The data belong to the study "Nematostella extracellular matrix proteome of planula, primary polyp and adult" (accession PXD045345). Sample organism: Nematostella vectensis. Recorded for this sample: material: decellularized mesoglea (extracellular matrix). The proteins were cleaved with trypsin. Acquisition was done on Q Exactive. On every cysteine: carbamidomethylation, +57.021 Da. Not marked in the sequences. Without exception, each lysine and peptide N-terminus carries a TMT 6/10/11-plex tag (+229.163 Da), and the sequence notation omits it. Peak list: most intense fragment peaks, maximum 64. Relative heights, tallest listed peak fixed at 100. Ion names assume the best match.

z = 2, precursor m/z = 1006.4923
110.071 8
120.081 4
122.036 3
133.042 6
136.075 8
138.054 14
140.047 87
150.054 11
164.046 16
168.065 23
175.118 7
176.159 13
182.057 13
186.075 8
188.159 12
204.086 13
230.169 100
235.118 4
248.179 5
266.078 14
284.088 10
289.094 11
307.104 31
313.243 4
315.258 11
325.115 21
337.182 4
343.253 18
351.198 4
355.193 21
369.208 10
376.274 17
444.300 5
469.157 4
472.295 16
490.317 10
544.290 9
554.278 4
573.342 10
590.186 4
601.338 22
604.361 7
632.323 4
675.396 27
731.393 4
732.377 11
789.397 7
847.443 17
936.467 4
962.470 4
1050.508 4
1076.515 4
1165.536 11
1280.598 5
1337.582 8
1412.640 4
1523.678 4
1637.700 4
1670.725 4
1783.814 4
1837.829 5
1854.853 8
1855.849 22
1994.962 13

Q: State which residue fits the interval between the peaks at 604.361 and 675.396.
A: A residue mass of 71.037, that of alanine (A), matches the observed gap of 71.035.

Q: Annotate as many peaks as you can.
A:
376.274,y1
490.317,y2
604.361,y3
675.396,y4
847.443,y6
962.470,y7
1076.515,y8
1280.598,y10
343.253,b1
472.295,b2
601.338,b3
732.377,b4
789.397,b5
936.467,b6
1050.508,b7
1165.536,b8
1337.582,b10
315.258,a1
444.300,a2
573.342,a3
120.081,immonium F
230.169,tag ion

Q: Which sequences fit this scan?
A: LEEMGFNDGDANNK, 0.99

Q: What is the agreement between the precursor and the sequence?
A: The theoretical value, m/z 1006.4934, yields a relative error of -1.1 ppm.

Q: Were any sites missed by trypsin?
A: No.

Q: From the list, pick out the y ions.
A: y1, y2, y3, y4, y6, y7, y8 and y10.

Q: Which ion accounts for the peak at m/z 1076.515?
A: The ion y8 accounts for m/z 1076.515: the last 8 residues (NDGDANNK), charge 1+.